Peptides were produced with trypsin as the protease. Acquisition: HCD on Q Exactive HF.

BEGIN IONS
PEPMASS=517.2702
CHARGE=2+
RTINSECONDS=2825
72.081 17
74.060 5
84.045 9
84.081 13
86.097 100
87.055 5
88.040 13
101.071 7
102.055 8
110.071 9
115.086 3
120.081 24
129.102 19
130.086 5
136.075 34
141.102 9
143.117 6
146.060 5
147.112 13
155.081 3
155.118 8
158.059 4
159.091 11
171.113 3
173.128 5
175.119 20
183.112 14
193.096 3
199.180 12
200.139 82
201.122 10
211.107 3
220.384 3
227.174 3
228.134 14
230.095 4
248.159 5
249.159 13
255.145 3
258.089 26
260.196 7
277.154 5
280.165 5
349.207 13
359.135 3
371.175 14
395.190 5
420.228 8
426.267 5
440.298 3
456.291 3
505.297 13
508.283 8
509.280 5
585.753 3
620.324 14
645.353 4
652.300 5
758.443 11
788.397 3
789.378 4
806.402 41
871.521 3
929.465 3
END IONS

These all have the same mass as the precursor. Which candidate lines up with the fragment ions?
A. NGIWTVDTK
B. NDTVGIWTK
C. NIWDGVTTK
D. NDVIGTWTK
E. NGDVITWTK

It is C, NIWDGVTTK.

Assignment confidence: firm, 99%
Annotated peaks: {"imm. V": 72.081, "imm. T": 74.060, "imm. K-NH3": 84.081, "imm. L/I": 86.097, "a1": 87.055, "imm. D": 88.040, "y1-H2O": 129.102, "y1-NH3": 130.086, "y1": 147.112, "imm. W": 159.091, "int VT-CO": 173.128, "int VT-H2O": 183.112, "a2": 200.139, "int VT": 201.122, "b2-NH3": 211.107, "b2": 228.134, "y2": 248.159, "y3": 349.207, "int WDG": 359.135, "y7-NH3^2": 395.190, "y5": 505.297, "y6": 620.324, "y7-H2O": 788.397, "y7-NH3": 789.378, "y7": 806.402}